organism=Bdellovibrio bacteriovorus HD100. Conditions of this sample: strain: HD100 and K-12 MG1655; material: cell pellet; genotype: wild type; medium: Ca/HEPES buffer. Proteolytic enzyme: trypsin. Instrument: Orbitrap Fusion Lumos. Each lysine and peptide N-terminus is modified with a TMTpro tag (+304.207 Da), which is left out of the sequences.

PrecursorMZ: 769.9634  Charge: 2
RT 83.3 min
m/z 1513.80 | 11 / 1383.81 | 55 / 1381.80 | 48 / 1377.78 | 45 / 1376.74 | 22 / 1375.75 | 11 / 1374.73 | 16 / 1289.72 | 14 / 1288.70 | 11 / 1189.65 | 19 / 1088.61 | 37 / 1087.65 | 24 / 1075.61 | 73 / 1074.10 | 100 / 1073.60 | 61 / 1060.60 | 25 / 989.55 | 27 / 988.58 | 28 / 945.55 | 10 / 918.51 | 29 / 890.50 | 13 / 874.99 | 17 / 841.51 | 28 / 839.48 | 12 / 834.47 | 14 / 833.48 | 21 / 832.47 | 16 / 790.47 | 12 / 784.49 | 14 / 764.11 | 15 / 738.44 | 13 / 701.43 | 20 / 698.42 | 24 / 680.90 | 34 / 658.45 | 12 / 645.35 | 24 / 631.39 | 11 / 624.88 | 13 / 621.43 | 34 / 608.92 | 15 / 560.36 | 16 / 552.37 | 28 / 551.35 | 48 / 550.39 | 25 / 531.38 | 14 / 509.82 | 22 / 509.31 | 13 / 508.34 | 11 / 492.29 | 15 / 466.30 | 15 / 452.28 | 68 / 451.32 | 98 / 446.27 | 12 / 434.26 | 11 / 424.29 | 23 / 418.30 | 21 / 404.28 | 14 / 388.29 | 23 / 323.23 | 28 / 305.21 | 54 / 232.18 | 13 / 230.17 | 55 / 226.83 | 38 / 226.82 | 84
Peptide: FVFGYAVK
Chance of being right: 99%
Modifications: only the fixed ones
Molecular formula: C64[13C]14H117N11[15N]4O16
Monoisotopic mass: 1537.9154 Da
Matched intensity: 32%
Bond coverage: 7 of 7
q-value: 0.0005
Protein: Periplasmic protease (Bd2627, Q6MJY9)
Position in protein: 137-144
What each peak is:
| m/z | ion |
|---|---|
| 305.21 | cleaved tag |
| 424.29 | a1 |
| 451.32 | y1 |
| 452.28 | b1 |
| 550.39 | y2 |
| 551.35 | b2 |
| 621.43 | y3 |
| 698.42 | b3 |
| 784.49 | y4 |
| 841.51 | y5 |
| 890.50 | a5 |
| 918.51 | b5 |
| 988.58 | y6 |
| 989.55 | b6 |
| 1087.65 | y7 |
| 1088.61 | b7 |
Another precursor seems to contribute: GKHSVENIMAAILASR [z=3] - y4 446.27, y7 701.43, y8 832.47, y9 945.55